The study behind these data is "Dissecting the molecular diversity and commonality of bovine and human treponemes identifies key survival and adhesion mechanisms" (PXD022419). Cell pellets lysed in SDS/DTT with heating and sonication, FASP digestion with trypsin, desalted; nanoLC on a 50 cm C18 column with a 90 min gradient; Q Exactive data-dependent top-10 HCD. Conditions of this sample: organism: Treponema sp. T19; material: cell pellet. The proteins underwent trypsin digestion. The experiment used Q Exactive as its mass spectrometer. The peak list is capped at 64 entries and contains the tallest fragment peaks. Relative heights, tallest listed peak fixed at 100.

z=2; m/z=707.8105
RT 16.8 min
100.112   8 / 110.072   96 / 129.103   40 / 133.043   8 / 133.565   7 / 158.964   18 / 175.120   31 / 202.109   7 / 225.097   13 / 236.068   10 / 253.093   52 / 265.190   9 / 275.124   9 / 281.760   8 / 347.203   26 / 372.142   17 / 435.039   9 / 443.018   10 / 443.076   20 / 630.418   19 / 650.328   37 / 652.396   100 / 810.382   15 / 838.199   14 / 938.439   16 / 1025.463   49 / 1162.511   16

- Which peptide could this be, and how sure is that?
  DHHSQGGSFDTAR
Probability correct: 99%

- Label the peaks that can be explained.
  110.072 is H immonium; 175.120 is y1; 225.097 is a2; 253.093 is b2; 275.124 is internal HH; 347.203 is y3; 372.142 is b3-H2O; 810.382 is y8; 938.439 is y9; 1025.463 is y10; 1162.511 is y11

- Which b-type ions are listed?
  b2.